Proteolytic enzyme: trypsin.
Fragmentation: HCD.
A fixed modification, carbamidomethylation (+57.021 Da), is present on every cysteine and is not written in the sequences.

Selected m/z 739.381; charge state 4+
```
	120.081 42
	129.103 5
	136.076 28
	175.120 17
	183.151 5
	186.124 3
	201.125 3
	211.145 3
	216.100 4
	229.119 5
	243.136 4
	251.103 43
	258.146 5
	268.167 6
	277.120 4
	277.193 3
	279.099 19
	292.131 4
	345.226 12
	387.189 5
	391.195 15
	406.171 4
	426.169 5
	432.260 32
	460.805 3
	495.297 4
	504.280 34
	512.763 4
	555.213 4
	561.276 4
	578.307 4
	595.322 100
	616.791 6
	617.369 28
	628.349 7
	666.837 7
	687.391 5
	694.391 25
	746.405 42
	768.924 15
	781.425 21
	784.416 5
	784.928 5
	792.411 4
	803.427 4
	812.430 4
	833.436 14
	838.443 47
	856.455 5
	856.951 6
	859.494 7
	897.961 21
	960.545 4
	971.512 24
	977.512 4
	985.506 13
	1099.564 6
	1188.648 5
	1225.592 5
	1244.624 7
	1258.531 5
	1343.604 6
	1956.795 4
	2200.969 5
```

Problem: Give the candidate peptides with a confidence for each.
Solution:
1. EKEPLESQYQVGPLLGSGGFGSVYSGIR, 99%

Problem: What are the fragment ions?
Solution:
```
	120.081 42 [immonium F]
	129.103 5 [unassigned]
	136.076 28 [immonium Y]
	175.120 17 [y1]
	183.151 5 [internal-PL-CO]
	186.124 3 [unassigned]
	201.125 3 [unassigned]
	211.145 3 [internal-PL]
	216.100 4 [internal-SQ]
	229.119 5 [unassigned]
	243.136 4 [internal-LE]
	251.103 43 [internal-YS]
	258.146 5 [b2]
	268.167 6 [internal-GPL]
	277.120 4 [unassigned]
	277.193 3 [unassigned]
	279.099 19 [unassigned]
	292.131 4 [internal-QY]
	345.226 12 [y3]
	387.189 5 [b3]
	391.195 15 [unassigned]
	406.171 4 [unassigned]
	426.169 5 [unassigned]
	432.260 32 [y4]
	460.805 3 [unassigned]
	495.297 4 [unassigned]
	504.280 34 [unassigned]
	512.763 4 [y10-H2O++]
	555.213 4 [unassigned]
	561.276 4 [unassigned]
	578.307 4 [unassigned]
	595.322 100 [y5]
	616.791 6 [b10++]
	617.369 28 [unassigned]
	628.349 7 [unassigned]
	666.837 7 [unassigned]
	687.391 5 [unassigned]
	694.391 25 [y6]
	746.405 42 [unassigned]
	768.924 15 [unassigned]
	781.425 21 [y7]
	784.416 5 [unassigned]
	784.928 5 [unassigned]
	792.411 4 [unassigned]
	803.427 4 [y17-H2O++]
	812.430 4 [y17++]
	833.436 14 [unassigned]
	838.443 47 [y8]
	856.455 5 [b15++]
	856.951 6 [b15++ M+1]
	859.494 7 [unassigned]
	897.961 21 [unassigned]
	960.545 4 [unassigned]
	971.512 24 [unassigned]
	977.512 4 [unassigned]
	985.506 13 [y9]
	1099.564 6 [y11]
	1188.648 5 [unassigned]
	1225.592 5 [y13-H2O]
	1244.624 7 [unassigned]
	1258.531 5 [unassigned]
	1343.604 6 [unassigned]
	1956.795 4 [unassigned]
	2200.969 5 [unassigned]
```